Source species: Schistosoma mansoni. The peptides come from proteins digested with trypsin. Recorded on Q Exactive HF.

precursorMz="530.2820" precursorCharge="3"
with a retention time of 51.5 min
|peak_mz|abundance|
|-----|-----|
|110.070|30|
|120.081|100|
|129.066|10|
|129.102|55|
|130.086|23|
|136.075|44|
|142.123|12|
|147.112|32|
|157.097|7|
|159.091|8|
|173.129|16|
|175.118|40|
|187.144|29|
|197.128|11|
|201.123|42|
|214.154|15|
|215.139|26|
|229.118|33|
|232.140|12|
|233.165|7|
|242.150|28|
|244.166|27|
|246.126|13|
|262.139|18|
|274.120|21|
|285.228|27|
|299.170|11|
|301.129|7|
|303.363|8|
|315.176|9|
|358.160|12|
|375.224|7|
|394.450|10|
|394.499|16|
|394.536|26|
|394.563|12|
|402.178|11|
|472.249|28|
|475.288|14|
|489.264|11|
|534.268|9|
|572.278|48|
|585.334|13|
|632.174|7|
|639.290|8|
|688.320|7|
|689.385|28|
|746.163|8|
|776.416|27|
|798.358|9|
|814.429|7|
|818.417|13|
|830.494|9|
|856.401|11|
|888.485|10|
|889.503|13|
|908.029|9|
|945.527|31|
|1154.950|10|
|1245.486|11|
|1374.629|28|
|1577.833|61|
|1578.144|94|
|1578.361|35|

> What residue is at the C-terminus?
Lysine (K)

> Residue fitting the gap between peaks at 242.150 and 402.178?
The observed gap, 160.028, agrees with the residue mass of cysteine (C) with carbamidomethylation, 160.031.

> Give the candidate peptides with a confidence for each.
1) IQC[Carbamidomethyl]LGQLSTVNIDK: 99%

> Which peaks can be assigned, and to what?
129.102 is y1-H2O+, 130.086 is y1-NH3+, 147.112 is y1+, 214.154 is a2+, 242.150 is b2+, 262.139 is y2+, 299.170 is internal LGQ, 375.224 is y3+, 402.178 is b3+, 472.249 is y4-NH3+, 489.264 is y4+, 572.278 is b5+, 585.334 is y11-H2O++, 689.385 is y6+, 776.416 is y7+, 889.503 is y8+
Probably co-isolated: IDELLQLSK (2+), giving 229.118 is b2+, 358.160 is b3+, 475.288 is y4+, 830.494 is y7+, 945.527 is y8+